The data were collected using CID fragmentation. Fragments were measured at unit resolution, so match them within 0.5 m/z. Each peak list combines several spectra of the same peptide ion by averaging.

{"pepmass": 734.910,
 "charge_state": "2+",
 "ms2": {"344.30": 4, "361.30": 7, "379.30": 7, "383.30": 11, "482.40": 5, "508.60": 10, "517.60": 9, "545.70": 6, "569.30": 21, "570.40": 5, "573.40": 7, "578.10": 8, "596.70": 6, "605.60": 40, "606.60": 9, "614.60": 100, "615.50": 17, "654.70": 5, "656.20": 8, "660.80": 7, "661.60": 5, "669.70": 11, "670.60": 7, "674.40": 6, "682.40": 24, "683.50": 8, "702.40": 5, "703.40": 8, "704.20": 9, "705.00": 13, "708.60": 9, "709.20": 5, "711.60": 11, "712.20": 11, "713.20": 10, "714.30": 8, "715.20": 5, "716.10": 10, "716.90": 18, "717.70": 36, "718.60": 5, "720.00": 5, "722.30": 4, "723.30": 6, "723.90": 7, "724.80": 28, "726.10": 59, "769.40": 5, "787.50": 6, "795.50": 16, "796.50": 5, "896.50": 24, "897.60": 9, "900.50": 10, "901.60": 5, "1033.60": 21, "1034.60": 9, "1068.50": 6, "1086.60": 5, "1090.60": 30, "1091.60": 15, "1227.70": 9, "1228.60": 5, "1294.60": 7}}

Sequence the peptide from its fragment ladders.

A precursor at m/z 734.910 with charge 2+ means a neutral mass of 1467.805 Da.

y series | from C-terminus | start H2O + H+ (19.018):
y(n) 383.30: +364.28 = a stretch of undetermined residues
y(n) 482.40: +99.10 = V
y(n) 569.30: +86.90 = S
y(n) 682.40: +113.10 = L/I
y(n) 795.50: +113.10 = L/I
y(n) 896.50: +101.00 = T
y(n) 1033.60: +137.10 = H
y(n) 1090.60: +57.00 = G
y(n) 1227.70: +137.10 = H
Step from the final y ion to the whole peptide (MH+): 241.11 = a gap that could be K/Q + L/I

Reading from the N-terminal end, the b series starts at a proton (1.007):
b(n) 379.30: +378.29 = a stretch of undetermined residues
b(n) 573.40: +194.10 = a gap that could be G + H, or P + P
b(n) 674.40: +101.00 = T
b(n) 787.50: +113.10 = L/I
b(n) 900.50: +113.00 = L/I
b(n) 1086.60: +186.10 = a gap that could be W, or A + D, or E + G, or S + V
b(n) 1294.60: +208.00 = a gap that could be A + H
MH+ minus water minus the last b ion: 156.20 = R

The steps fix (241.11 Da)HGHTLLSV(208.00 Da)R, where a mass stands for residues that they leave open. Leu and Ile weigh the same, so both are written L.

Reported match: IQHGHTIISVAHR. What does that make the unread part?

IQ accounts for the 241.11 gap (calc. 241.143).
AH accounts for the 208.00 gap (calc. 208.096).
Its calculated mass is 1467.806 Da, and the precursor gives 1467.805.

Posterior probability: 0.99
Fragment matches:
- 361.30: b3-H2O
- 379.30: b3
- 383.30: y3
- 482.40: y4
- 517.60: y9 2+
- 569.30: y5
- 570.40: y5 isotope
- 573.40: b5
- 605.60: y11-H2O 2+
- 614.60: y11 2+
- 674.40: b6
- 682.40: y6
- 683.50: y6 isotope
- 726.10: parent-H2O 2+
- 769.40: b7-H2O
- 787.50: b7
- 795.50: y7
- 796.50: y7 isotope
- 896.50: y8
- 897.60: y8 isotope
- 900.50: b8
- 901.60: b8 isotope
- 1033.60: y9
- 1034.60: y9 isotope
- 1068.50: b10-H2O
- 1086.60: b10
- 1090.60: y10
- 1091.60: y10 isotope
- 1227.70: y11
- 1228.60: y11 isotope
- 1294.60: b12